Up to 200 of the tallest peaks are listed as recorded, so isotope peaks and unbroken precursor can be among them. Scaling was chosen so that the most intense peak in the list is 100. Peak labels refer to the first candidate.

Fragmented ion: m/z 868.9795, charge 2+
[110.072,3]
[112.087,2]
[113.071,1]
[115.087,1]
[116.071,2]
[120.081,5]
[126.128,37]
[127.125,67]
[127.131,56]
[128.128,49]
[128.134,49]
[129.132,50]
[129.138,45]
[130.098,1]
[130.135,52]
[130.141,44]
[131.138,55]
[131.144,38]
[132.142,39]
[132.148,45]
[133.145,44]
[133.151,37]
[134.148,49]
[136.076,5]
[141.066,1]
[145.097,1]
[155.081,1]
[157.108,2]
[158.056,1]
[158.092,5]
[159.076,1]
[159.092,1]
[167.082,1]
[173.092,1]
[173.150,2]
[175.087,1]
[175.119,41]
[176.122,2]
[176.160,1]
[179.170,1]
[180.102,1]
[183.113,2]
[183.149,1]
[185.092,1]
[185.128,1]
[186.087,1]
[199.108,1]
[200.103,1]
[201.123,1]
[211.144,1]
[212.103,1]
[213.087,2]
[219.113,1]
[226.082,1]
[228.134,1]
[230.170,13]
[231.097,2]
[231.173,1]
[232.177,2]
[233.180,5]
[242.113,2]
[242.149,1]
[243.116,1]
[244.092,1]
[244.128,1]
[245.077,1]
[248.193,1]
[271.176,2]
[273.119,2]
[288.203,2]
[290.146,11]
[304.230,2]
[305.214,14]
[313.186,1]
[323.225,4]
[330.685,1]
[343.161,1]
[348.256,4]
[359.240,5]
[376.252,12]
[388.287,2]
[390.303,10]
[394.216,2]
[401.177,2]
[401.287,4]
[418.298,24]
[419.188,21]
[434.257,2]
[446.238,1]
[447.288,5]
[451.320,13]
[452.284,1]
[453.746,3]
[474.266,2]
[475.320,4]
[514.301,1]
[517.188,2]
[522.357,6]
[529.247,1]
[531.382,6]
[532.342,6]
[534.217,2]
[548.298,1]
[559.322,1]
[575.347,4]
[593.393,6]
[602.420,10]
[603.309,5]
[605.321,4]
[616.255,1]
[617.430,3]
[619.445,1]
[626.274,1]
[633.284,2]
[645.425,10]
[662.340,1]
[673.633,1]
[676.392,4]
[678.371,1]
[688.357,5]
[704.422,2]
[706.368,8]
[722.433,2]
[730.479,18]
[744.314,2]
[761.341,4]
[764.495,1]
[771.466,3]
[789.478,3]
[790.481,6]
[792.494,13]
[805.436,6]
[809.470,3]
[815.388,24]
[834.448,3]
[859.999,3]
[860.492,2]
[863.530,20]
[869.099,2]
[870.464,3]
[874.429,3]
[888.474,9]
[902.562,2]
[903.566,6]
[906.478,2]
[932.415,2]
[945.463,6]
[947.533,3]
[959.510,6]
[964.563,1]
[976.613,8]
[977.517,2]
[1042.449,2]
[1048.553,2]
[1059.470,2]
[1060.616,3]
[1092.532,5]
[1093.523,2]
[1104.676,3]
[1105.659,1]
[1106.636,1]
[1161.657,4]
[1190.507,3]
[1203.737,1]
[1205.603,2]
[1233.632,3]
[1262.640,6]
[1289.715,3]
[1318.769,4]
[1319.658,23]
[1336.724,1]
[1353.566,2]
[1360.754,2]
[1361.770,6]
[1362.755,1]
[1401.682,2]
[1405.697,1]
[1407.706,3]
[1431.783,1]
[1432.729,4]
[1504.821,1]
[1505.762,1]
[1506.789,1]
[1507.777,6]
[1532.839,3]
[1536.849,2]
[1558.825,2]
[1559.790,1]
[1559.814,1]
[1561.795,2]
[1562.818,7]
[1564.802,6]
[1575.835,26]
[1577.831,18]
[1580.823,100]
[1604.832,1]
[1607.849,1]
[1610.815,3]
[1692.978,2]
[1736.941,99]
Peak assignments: 1736.94 (precursor), 127.13 (tag reporter), 127.13 (tag reporter), 131.14 (tag reporter), 130.14 (tag reporter), 129.13 (tag reporter), 128.13 (tag reporter), 128.13 (tag reporter), 134.15 (tag reporter), 132.15 (tag reporter), 129.14 (tag reporter), 130.14 (tag reporter), 133.15 (tag reporter), 175.12 (y1), 132.14 (tag reporter), 131.14 (tag reporter), 126.13 (tag reporter), 133.15 (tag reporter), 418.30 (b1), 1319.66 (y12), 419.19 (y3), 863.53 (b6), 305.21 (tag ion), 792.49 (b5), 290.15 (y2), 645.43 (b4), 390.30 (a1), 976.61 (b7), 1262.64 (y11), 945.46 (y8), 532.34 (b3), 158.09 (y1-NH3), 120.08 (imm(F)), 1092.53 (y9), 603.31 (y10(2+)), 1318.77 (b10), 475.32 (b2), 761.34 (y6), 874.43 (y7), 617.43 (a4), 1104.68 (b8), 633.28 (y5), 517.19 (y4-NH3), 273.12 (y2-NH3), 534.22 (y4), 176.12 (y1 iso1), 157.11 (y1-H2O), 112.09 (imm(R-NH3)), 744.31 (y6-NH3), 401.18 (y3-H2O), 616.26 (y5-NH3), 313.19 (AIQ internal), 764.50 (a5), 1203.74 (b9), 343.16 (QVD internal), 228.13 (GGL internal)
Suggested sequence: [+304.2071]-LGGLFAIQVDEDR (very high, 99%)
Modified residues: a TMTpro tag on the N-terminus
Theoretical neutral mass: 1735.9429 Da
Precursor mass error: +0.9 ppm
Share of listed intensity explained: 68%
Backbone bonds with an ion: 12 of 12
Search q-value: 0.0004
Protein match: Laminin subunit alpha-2 (LAMA2, A0A9F5ICV6)
Organism: Python bivittatus
Order taken from the database: none

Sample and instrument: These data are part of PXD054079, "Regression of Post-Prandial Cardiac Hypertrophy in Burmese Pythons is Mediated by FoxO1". The biological source of the sample is Python bivittatus. Sample details: material: heart ventricle tissue; mixed: pooled feeding timepoints (TMT multiplex). The digesting enzyme was trypsin. MS instrument: Q Exactive HF-X. The software merged each recognised isotope cluster into one peak at charge 1.